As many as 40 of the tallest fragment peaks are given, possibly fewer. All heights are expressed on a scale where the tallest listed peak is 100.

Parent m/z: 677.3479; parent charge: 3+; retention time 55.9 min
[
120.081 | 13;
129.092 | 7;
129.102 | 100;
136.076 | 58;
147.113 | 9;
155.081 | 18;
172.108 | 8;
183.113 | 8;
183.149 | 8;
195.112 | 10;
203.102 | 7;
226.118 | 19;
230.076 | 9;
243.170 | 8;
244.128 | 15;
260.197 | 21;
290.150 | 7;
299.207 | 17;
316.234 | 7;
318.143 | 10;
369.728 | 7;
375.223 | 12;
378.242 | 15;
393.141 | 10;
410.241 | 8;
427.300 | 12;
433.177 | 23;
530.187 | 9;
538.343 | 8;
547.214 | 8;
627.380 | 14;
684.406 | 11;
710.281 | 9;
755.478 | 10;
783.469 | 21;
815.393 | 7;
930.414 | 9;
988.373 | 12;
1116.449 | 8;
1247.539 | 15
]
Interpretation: KGLKEQVPGYDNYYDKL (confidence 99%)
Formula: C93H140N22O29; Calculated monoisotopic mass: 2029.0157 Da; Mass error: +3.1 ppm; Share of listed intensity explained: 40%; Cleavages seen: 8 of 16; Order not fixed by the main ion series: K1-L3, E5-Q6, P8-Y10, N12-Y14, K16-L17
Assigned peaks: y_2+ (260.197) | y_3+ (375.223) | y_6+ (815.393) | y_7+ (930.414) | y_10+ (1247.539) | b_3+ (299.207) | b_4+ (427.300) | b_6+ (684.406) | b_7+ (783.469) | y_2-NH3+ (243.170) | b_5-H2O+ (538.343) | a_7+ (755.478) | int. PGY (318.143) | int. YDN (393.141) | int. PGYDN (547.214) | Y immonium (136.076)

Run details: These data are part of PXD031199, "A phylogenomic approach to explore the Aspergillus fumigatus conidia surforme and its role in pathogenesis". Digestion was done with trypsin. Analysis was carried out on Q Exactive HF.